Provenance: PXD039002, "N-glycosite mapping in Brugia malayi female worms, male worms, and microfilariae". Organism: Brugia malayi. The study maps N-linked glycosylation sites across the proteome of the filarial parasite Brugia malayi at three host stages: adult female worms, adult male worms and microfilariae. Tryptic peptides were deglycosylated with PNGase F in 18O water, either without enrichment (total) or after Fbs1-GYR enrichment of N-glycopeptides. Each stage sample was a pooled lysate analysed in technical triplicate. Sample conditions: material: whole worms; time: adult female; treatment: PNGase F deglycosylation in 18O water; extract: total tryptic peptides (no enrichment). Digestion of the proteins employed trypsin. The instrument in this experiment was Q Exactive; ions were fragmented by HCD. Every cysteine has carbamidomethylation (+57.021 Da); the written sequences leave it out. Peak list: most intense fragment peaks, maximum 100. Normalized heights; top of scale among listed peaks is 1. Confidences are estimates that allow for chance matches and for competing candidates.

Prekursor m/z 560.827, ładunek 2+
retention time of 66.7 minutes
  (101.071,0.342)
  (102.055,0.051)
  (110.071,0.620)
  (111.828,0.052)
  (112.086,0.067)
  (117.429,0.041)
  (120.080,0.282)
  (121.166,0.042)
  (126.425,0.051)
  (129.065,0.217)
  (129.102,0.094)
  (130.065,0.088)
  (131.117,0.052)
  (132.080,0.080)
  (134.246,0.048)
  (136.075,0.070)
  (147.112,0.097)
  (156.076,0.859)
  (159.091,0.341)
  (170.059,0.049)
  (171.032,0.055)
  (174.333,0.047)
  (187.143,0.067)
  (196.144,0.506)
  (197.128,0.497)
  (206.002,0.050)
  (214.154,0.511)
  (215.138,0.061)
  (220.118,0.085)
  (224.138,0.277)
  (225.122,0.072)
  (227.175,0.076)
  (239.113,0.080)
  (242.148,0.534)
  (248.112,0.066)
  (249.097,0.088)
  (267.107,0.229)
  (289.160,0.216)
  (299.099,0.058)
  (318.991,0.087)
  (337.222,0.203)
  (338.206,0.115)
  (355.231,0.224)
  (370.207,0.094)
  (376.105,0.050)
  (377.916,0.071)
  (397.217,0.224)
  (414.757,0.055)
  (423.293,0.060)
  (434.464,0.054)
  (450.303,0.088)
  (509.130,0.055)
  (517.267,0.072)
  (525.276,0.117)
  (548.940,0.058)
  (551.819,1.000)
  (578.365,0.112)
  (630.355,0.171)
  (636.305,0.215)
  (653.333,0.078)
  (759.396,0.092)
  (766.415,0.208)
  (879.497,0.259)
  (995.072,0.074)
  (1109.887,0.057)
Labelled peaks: y(1) +H at 156.076, y(3) +LQ at 397.217, y(4) +Q at 525.276, y(5) +Q at 653.333, y(6) +L at 766.415, y(7) +L at 879.497, b(2) +QL at 242.148, b(3) +L at 355.231, y(2)-NH3 at 267.107, y(5)-NH3 at 636.305, b(2)-H2O at 224.138, b(2)-NH3 at 225.122, b(3)-H2O at 337.222, b(3)-NH3 at 338.206, b(4)-H2O at 450.303, b(5)-H2O at 578.365, a(1) at 101.071, a(2) at 214.154, precursor-H2O++ at 551.819, internal-LL at 227.175, internal-LQQ at 370.207, Imm-H at 110.071
Peptide: QLLLQQLQH
Probability correct: 0.99
PTMs: none
Cleavages seen: 6 of 8
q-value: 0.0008
Neutral mass: 1119.639 Da
Specificity: one end was not made by the enzyme
Order taken from the database: Q1-L2, L7-Q8